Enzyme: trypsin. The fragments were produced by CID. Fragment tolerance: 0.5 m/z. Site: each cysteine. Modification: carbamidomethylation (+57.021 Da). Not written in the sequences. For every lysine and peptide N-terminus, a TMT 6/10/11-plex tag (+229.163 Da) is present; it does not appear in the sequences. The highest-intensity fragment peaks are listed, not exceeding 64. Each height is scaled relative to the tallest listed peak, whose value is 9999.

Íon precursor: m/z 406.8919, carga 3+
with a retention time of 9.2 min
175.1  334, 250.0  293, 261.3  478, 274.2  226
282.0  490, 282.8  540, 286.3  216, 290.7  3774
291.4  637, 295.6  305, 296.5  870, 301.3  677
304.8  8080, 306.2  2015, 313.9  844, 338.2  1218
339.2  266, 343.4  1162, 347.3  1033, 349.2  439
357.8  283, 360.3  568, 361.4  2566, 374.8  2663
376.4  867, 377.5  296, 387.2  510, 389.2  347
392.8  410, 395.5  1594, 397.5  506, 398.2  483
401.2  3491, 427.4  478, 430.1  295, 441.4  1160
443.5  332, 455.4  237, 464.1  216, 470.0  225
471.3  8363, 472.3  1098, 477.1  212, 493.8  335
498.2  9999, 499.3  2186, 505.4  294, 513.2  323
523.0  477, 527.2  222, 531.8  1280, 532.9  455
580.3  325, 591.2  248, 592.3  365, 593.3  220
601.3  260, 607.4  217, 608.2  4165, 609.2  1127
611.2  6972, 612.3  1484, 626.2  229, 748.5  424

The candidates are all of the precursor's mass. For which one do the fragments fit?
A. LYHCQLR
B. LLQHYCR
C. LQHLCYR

C fits best. Per candidate, the matched b and y ions number 3 for A, 6 for B and 15 for C.

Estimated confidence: very strong, 99%
Fragment assignments:
ion	m/z
y1+	175.1
b3++	304.8
y4++	306.2
y2+	338.2
b1+	343.4
b4++	361.4
y5++	374.8
prec-H2O+++	401.2
b5++	441.4
b2+	471.3
b2+ isotope	472.3
y3+	498.2
y3+ isotope	499.3
b3+	608.2
b3+ isotope	609.2
y4+	611.2
y4+ isotope	612.3